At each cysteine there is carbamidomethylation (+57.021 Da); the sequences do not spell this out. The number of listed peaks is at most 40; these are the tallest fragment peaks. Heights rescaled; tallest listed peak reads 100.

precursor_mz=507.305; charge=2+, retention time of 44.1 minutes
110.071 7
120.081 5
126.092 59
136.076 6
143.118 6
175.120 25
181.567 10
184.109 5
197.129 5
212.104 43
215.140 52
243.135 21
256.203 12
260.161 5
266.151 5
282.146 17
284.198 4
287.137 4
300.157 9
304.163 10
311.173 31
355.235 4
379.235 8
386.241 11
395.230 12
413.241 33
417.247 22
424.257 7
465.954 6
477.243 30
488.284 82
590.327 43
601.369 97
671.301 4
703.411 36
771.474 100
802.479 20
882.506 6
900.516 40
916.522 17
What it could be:
1. LEK[+42.0106]LALER (confidence 99%)
Formula: C45H80N12O14
Intensity explained: 68%
Species: Saccharomyces cerevisiae
Observed mass: 1012.595 Da
Residues the ladder does not order: none
Peaks accounted for:
110.071 7 n/a
120.081 5 n/a
126.092 59 imm(K(ac)-NH3)
136.076 6 n/a
143.118 6 imm(K(ac))
175.120 25 y1
181.567 10 n/a
184.109 5 n/a
197.129 5 n/a
212.104 43 n/a
215.140 52 a2
243.135 21 b2
256.203 12 internal-K[+42.0106]L-CO
260.161 5 n/a
266.151 5 n/a
282.146 17 internal-EK[+42.0106]-H2O
284.198 4 internal-K[+42.0106]L
287.137 4 y2-NH3
300.157 9 internal-EK[+42.0106]
304.163 10 y2
311.173 31 n/a
355.235 4 internal-K[+42.0106]LA
379.235 8 n/a
386.241 11 y6++
395.230 12 b3-H2O
413.241 33 b3
417.247 22 y3
424.257 7 n/a
465.954 6 n/a
477.243 30 n/a
488.284 82 y4
590.327 43 n/a
601.369 97 y5
671.301 4 n/a
703.411 36 n/a
771.474 100 y6
802.479 20 n/a
882.506 6 y7-H2O
900.516 40 y7
916.522 17 n/a

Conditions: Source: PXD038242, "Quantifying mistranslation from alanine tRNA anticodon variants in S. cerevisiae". The sample was obtained from Saccharomyces cerevisiae. Experimental condition: material: cells; medium: medium lacking leucine and uracil. Digestion: trypsin. For these measurements the instrument was Orbitrap Eclipse and fragmentation was done by HCD.